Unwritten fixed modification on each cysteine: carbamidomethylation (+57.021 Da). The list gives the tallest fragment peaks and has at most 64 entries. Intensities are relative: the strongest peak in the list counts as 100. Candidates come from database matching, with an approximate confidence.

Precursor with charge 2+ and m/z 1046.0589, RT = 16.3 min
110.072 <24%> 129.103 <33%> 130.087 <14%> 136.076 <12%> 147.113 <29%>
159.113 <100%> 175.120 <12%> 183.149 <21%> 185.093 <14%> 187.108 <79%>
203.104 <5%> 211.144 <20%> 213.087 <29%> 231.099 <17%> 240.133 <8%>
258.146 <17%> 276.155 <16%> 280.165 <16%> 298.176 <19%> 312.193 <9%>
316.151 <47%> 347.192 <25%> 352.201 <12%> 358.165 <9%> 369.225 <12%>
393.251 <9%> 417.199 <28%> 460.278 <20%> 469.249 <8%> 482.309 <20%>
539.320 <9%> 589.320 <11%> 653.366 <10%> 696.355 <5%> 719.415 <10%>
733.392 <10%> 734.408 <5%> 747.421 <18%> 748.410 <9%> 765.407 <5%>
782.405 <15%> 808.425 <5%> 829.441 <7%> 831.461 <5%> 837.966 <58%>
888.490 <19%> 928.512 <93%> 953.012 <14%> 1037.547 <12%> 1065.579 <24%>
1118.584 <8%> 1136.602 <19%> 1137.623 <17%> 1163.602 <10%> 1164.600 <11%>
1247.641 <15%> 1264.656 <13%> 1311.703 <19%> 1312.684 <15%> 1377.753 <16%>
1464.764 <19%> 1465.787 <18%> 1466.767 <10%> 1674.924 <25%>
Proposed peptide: SVETPLSIQAHPNKELAEK
Confidence: 99%
PTMs: none | Molecular formula: C91H151N25O31 | Calculated monoisotopic mass: 2090.1008 Da | Explained intensity: 77% | Bonds covered: 14 of 18 | Protein match: Mannose-6-phosphate isomerase (MPI, P34949) | Position in protein: 102-120 | Organism: Homo sapiens
Fragment assignments:
159.113 → a(2)
928.512 → y(8)
187.108 → b(2)
837.966 → y(15)²⁺
316.151 → b(3)
129.103 → y(1)-H2O
147.113 → y(1)
213.087 → int. ET-H2O
417.199 → b(4)
1674.924 → y(15)
347.192 → y(3)
1065.579 → y(9)
110.072 → imm(H)
183.149 → int. PL-CO
211.144 → int. PL
460.278 → y(4)
298.176 → int. PLS
1136.602 → y(10)
888.490 → y(16)²⁺
231.099 → int. ET
258.146 → y(2)-H2O
276.155 → y(2)
1377.753 → y(12)
280.165 → int. PLS-H2O
1247.641 → y(11)-NH3
130.087 → y(1)-NH3
953.012 → y(17)²⁺
1264.656 → y(11)
1037.547 → precursor-NH3²⁺
1164.600 → b(11) M+1
589.320 → y(5)
1163.602 → b(11)
653.366 → int. PNKELA
539.320 → int. PLSIQ
312.193 → int. TPL
1118.584 → y(10)-H2O
829.441 → y(15)-NH3²⁺
831.461 → y(7)
696.355 → b(7)-H2O
203.104 → int. ET-CO

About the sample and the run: Sample: Homo sapiens. The sample: run type: fraction series; material: post-mortem brain tissue; clinical group: dementia; fraction: ERLIC fraction 04. The fragmentation method was HCD.